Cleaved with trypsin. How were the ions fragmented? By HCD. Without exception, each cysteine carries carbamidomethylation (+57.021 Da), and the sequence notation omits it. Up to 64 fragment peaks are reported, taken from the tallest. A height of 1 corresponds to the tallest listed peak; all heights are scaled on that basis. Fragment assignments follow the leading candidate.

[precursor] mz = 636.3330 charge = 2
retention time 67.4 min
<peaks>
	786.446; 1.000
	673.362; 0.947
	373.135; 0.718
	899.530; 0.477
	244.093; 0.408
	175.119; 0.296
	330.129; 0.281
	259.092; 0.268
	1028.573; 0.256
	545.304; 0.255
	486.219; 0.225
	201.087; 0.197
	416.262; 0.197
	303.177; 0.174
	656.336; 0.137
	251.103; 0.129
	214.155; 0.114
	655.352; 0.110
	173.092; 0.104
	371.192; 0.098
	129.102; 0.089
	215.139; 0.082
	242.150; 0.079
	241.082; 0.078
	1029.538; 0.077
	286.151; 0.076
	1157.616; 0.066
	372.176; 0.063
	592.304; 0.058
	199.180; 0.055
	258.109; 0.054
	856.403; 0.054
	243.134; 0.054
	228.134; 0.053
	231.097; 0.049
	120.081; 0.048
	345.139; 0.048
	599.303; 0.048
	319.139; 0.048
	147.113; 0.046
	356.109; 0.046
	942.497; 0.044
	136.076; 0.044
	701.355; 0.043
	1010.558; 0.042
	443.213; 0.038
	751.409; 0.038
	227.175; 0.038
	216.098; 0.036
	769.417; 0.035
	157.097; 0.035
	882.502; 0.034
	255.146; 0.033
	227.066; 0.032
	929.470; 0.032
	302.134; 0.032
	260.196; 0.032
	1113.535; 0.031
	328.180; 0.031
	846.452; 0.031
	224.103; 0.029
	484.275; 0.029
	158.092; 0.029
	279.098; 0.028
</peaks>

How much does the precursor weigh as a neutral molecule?
With 1.00728 as the proton mass, (m/z − 1.00728) × 2 = 1270.651 Da.

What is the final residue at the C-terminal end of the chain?
Arginine, written R.

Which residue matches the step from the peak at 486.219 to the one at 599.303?
The gap equals 113.084 and corresponds to leucine or isoleucine (L/I), which has a residue mass of 113.084.

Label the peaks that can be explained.
175.119	y1 +R
303.177	y2 +Q
416.262	y3 +I
545.304	y4 +E
673.362	y5 +Q
786.446	y6 +I
899.530	y7 +L
1028.573	y8 +E
1157.616	y9 +E
244.093	b2 +[+43.0058]-AE
373.135	b3 +E
486.219	b4 +L
599.303	b5 +I
856.403	b7 +QE
158.092	y1-NH3
286.151	y2-NH3
655.352	y5-H2O
656.336	y5-NH3
328.180	y5-H2O²⁺
769.417	y6-NH3
882.502	y7-NH3
1010.558	y8-H2O
216.098	a2
345.139	a3
199.180	int(LI-CO)
214.155	int(IQ-CO)
215.139	int(EL-CO)
227.175	int(LI)
231.097	int(EE-CO)
241.082	int(EE-H2O)
242.150	int(IQ)
243.134	int(EL)
258.109	int(QE)
259.092	int(EE)
371.192	int(IQE)
372.176	int(EEL)
484.275	int(ELIQ)

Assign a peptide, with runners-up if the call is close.
[+43.0058]-AEELIQEIQR, 0.99

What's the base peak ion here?
The peak at m/z 786.446 is y6: the last 6 residues (IQEIQR), charge 1+.

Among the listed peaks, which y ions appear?
y1, y2, y3, y4, y5, y6, y7, y8 and y9.